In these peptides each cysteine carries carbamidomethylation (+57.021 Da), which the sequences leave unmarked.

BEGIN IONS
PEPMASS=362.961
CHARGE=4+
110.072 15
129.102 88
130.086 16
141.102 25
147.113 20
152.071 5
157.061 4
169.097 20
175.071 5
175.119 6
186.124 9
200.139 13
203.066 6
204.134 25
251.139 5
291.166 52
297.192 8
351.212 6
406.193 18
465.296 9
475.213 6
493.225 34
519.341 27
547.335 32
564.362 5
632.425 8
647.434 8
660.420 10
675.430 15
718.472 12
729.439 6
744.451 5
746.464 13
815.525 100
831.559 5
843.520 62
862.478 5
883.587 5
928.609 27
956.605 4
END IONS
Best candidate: PAKPPRPVISDSGK (confidence 99%)
PTMs: none
Elemental formula: C64H109N19O19
Calculated monoisotopic mass: 1447.8147 Da
Share of listed intensity explained: 76%
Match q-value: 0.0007
Observed mass: 1447.815 Da
Matched peaks: {"y1-18": 129.102, "y1-17": 130.086, "a2": 141.102, "y1": 147.113, "b2": 169.097, "y2-18": 186.124, "y2": 204.134, "y3": 291.166, "b3": 297.192, "internal-PPR": 351.212, "y4": 406.193, "y5-18": 475.213, "y5": 493.225, "internal-PPRPV": 547.335, "internal-PPRPVI": 660.420, "b7": 744.451, "a8": 815.525, "b8": 843.520, "a9": 928.609, "b9": 956.605}

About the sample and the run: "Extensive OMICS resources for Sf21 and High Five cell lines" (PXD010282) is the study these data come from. The study's record names Spodoptera frugiperda and Trichoplusia ni. The sample: strain: Sf21; material: cells; extract: tryptic peptides, high pH reversed-phase prefractionated; method: MaxQuant Andromeda peak list, HCD FTMS. The proteins were cleaved with trypsin. The peak lists were processed by MaxQuant, which moves fragments of known charge to their 1+ m/z.